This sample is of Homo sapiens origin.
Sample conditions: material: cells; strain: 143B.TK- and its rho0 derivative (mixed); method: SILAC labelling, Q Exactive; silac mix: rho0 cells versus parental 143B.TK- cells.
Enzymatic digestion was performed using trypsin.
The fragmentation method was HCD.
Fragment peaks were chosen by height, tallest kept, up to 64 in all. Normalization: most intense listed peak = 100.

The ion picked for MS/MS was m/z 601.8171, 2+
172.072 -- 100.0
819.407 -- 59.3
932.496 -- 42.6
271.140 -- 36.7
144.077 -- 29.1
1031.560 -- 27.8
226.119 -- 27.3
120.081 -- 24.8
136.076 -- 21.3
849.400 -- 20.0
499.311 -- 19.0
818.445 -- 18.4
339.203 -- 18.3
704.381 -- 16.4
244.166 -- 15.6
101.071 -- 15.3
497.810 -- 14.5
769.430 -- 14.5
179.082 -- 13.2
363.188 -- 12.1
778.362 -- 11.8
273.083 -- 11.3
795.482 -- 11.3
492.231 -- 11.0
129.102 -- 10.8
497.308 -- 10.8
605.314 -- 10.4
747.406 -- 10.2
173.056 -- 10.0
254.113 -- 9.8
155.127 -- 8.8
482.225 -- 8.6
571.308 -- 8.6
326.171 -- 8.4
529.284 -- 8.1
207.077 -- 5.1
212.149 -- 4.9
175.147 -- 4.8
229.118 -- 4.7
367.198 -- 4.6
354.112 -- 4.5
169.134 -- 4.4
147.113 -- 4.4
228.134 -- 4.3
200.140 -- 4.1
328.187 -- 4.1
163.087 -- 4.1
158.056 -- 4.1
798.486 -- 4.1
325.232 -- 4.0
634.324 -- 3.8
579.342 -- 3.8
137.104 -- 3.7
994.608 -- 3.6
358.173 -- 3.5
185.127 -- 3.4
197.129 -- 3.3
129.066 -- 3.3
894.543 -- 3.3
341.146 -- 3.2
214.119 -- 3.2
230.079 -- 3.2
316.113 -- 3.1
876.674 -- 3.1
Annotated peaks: [(147.113, "y1+ +K"), (363.188, "y3+ +TD"), (492.231, "y4+ +E"), (605.314, "y5+ +L"), (704.381, "y6+ +V"), (819.407, "y7+ +D"), (932.496, "y8+ +I"), (1031.560, "y9+ +V"), (172.072, "b1+ +[Carbamyl]-Q"), (271.140, "b2+ +V"), (129.102, "y1-H2O+"), (254.113, "b2-NH3+"), (367.198, "b3-NH3+"), (482.225, "b4-NH3+"), (144.077, "a1+"), (229.118, "internal ID"), (328.187, "internal VID"), (101.071, "immonium Q")]
Best match: [Carbamyl]-QVIDVLETDK
Confidence: 0.99
Runners-up: none
PTMs: carbamylation on the N-terminus | Molecular formula: C51H87N13O20 | Monoisotopic mass: 1201.6190 Da | Precursor mass error: +0.5 ppm | Matched intensity: 50% | Protein: Nucleobindin-2 (NUCB2, P80303) | Location: 60-69 | Protein's organism: Homo sapiens | Observed mass: 1201.620 Da